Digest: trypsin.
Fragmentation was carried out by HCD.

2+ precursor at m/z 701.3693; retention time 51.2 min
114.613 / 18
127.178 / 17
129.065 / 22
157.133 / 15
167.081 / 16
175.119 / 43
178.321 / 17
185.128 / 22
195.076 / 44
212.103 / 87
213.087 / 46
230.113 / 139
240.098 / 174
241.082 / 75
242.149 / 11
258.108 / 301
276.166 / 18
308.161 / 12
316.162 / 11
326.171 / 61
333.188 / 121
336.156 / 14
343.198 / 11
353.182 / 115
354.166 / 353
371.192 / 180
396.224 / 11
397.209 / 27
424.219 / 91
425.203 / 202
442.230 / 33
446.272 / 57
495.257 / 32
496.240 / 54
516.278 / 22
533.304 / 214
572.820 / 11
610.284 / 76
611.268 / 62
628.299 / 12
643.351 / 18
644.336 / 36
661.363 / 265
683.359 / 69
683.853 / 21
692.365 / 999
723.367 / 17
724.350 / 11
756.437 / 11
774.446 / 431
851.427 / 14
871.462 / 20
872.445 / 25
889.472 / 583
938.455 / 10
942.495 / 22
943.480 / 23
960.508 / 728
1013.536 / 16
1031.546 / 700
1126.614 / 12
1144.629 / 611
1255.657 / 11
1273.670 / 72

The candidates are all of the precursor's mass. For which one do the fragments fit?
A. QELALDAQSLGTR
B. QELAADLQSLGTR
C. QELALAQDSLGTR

B

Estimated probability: 0.99
Peaks accounted for: 175.12 -> y_1 +R, 276.17 -> y_2 +T, 333.19 -> y_3 +G, 446.27 -> y_4 +L, 533.30 -> y_5 +S, 661.36 -> y_6 +Q, 774.45 -> y_7 +L, 889.47 -> y_8 +D, 960.51 -> y_9 +A, 1031.55 -> y_10 +A, 516.28 -> y_10²⁺, 1144.63 -> y_11 +L, 572.82 -> y_11²⁺, 1273.67 -> y_12 +E, 258.11 -> b_2 +QE, 371.19 -> b_3 +L, 442.23 -> b_4 +A, 628.30 -> b_6 +AD, 316.16 -> y_3-NH3, 643.35 -> y_6-H2O, 644.34 -> y_6-NH3, 756.44 -> y_7-H2O, 871.46 -> y_8-H2O, 872.45 -> y_8-NH3, 942.50 -> y_9-H2O, 943.48 -> y_9-NH3, 1013.54 -> y_10-H2O, 1126.61 -> y_11-H2O, 1255.66 -> y_12-H2O, 240.10 -> b_2-H2O, 241.08 -> b_2-NH3, 353.18 -> b_3-H2O, 354.17 -> b_3-NH3, 424.22 -> b_4-H2O, 425.20 -> b_4-NH3, 495.26 -> b_5-H2O, 496.24 -> b_5-NH3, 610.28 -> b_6-H2O, 611.27 -> b_6-NH3, 723.37 -> b_7-H2O, 724.35 -> b_7-NH3, 851.43 -> b_8-H2O, 938.46 -> b_9-H2O, 230.11 -> a_2, 343.20 -> a_3, 692.37 -> prec-H2O²⁺, 157.13 -> int(LA-CO), 185.13 -> int(LA), 242.15 -> int(LQ)